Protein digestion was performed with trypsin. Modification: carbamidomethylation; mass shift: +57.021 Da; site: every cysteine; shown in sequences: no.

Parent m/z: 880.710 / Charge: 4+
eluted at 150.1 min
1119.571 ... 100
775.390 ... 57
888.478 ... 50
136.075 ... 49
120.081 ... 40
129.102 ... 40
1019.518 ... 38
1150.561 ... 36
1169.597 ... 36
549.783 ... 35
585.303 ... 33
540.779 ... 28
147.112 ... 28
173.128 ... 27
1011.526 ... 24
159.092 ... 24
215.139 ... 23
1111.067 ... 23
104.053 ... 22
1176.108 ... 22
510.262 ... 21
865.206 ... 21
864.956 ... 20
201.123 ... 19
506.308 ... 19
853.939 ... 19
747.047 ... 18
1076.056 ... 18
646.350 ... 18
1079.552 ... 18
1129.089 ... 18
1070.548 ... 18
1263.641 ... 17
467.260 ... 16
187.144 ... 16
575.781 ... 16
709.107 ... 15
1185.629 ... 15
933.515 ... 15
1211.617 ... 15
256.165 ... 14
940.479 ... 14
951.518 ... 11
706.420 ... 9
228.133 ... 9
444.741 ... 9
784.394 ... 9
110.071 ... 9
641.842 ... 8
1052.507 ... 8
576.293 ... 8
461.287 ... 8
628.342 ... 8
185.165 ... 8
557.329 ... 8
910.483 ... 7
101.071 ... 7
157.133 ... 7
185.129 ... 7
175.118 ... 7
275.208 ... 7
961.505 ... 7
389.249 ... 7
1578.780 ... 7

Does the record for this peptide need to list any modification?
Yes; oxidation on M11.

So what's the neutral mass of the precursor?
The calculation (m/z − 1.00728) × 4 returns 3518.811 Da.

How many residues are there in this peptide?
It contains 32 residues.

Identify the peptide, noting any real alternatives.
VGVLHSLSGTM(+15.99)AISETTLKDTMLMLIDEQNKK 99%

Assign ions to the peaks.
m/z 101.071: imm. Q
m/z 104.053: imm. M
m/z 110.071: imm. H
m/z 129.102: a2
m/z 147.112: y1
m/z 157.133: int AI-CO
m/z 173.128: int SL-CO
m/z 185.129: int AI
m/z 187.144: int TL-CO
m/z 201.123: int SL
m/z 215.139: int TL
m/z 256.165: b3
m/z 275.208: y2
m/z 389.249: y3
m/z 467.260: b10-H2O 2+
m/z 506.308: b5
m/z 540.779: b11-H2O 2+
m/z 549.783: b11 2+
m/z 576.293: b12-H2O 2+
m/z 585.303: b12 2+
m/z 628.342: y5-H2O
m/z 641.842: b13 2+
m/z 646.350: y5
m/z 706.420: b7
m/z 853.939: y14 2+
m/z 910.483: y15 2+
m/z 933.515: b10-H2O
m/z 951.518: b10
m/z 1011.526: y17 2+
m/z 1070.548: b21-H2O 2+
m/z 1076.056: y18 2+
m/z 1079.552: b21 2+
m/z 1111.067: y19-NH3 2+
m/z 1119.571: y19 2+
m/z 1169.597: b12
m/z 1176.108: y20 2+
m/z 1211.617: y21 2+
m/z 1578.780: y13

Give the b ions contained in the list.
b3, b5, b7, b10, b11, b12, b13 and b21.

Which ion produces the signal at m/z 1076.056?
The peak at m/z 1076.056 is assigned to y18 2+, which represents the last 18 residues (ETTLKDTMLMLIDEQNKK), charge 2+.